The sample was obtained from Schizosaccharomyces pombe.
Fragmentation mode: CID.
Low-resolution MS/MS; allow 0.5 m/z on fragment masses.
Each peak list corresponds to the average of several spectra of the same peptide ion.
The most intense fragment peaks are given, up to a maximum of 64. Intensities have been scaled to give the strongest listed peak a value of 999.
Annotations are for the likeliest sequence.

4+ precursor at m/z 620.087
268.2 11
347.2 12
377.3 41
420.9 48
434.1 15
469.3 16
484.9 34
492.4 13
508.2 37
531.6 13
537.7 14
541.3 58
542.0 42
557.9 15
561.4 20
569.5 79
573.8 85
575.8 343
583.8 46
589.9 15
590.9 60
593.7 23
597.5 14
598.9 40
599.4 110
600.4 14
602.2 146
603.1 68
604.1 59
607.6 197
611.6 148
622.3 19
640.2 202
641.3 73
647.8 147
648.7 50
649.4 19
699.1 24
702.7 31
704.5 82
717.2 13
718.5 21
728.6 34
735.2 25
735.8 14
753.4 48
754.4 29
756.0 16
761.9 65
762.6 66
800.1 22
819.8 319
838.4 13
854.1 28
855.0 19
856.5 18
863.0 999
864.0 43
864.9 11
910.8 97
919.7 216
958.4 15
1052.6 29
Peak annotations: 575.8 y16+++, 590.9 y11++, 640.2 b7, 641.3 b7 M+1, 647.8 y12++, 704.5 y13++, 753.4 b8, 754.4 b8 M+1, 761.9 y14++, 819.8 y15++, 863.0 y16++, 910.8 y17-NH3++ or y17-H2O++, 919.7 y17++
Call: APVASTILSDDINVLATIVHEGNK (high, 90%)
Mods: none; Explained intensity: 58%; Bonds covered: 7 of 23; Source protein: Uncharacterized glutaminase C222.08c (SPAC222.08c, Q9UTE4); Residues: 169-192; Taxon: Schizosaccharomyces pombe